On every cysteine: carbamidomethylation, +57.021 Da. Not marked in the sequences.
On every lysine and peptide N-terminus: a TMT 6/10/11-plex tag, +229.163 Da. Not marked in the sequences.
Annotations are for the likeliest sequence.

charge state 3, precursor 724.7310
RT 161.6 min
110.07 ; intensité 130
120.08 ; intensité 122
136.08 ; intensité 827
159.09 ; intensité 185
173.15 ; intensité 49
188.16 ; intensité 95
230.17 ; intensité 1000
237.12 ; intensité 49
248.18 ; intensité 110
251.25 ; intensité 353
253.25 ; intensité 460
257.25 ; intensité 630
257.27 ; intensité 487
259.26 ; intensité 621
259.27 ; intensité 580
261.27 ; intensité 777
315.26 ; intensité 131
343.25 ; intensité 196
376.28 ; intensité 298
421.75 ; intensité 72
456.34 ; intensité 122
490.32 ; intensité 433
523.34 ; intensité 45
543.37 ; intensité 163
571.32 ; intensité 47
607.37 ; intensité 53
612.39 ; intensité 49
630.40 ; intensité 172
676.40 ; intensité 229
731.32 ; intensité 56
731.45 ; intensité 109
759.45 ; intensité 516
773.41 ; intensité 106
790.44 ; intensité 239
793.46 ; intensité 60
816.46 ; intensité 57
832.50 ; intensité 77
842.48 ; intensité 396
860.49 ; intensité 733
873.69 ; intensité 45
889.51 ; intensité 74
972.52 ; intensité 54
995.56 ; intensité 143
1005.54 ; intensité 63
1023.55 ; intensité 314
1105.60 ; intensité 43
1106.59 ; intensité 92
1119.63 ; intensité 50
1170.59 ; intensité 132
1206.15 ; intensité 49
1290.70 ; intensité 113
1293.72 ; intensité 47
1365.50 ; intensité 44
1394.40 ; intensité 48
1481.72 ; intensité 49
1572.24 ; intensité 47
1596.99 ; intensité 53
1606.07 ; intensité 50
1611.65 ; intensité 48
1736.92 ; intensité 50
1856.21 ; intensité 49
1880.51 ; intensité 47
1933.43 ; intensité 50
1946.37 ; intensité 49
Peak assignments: y1 at 376.28; y2 at 490.32; y3 at 676.40; y4 at 790.44; y5 at 889.51; b1 at 343.25; b2 at 456.34; b3 at 543.37; b4 at 630.40; b5 at 759.45; b6 at 860.49; b7 at 1023.55; b8 at 1170.59; y4-NH3 at 773.41; b4-H2O at 612.39; b6-H2O at 842.48; b7-H2O at 1005.54; b8-CH4SO at 1106.59; a1 at 315.26; a5 at 731.45; a6 at 832.50; a7 at 995.56; immonium Y at 136.08; immonium W at 159.09; intact tag at 230.17
Suggested sequence: LLSSETYM[+15.9949]LVNWNK
Confidence: high
Modified residues: oxidation on M8 | Matched intensity: 54% | Bonds covered: 13 of 13 | Observed mass: 2171.171 Da | Residues whose order the peaks leave open: none

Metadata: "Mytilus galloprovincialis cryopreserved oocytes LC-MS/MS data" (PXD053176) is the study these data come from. Species: Mytilus galloprovincialis. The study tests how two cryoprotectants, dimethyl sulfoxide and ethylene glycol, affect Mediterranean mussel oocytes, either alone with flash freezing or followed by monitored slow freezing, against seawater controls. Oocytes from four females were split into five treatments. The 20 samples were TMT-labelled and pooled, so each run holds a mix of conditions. Sample conditions: material: oocytes; multiplexed conditions: seawater control, DMSO 1.5 M, ethylene glycol 1.5 M, each cryoprotectant with flash freezing or monitored slow freezing; fraction: 8. Peptides were generated by digestion with trypsin. MS instrument: LTQ Orbitrap Elite.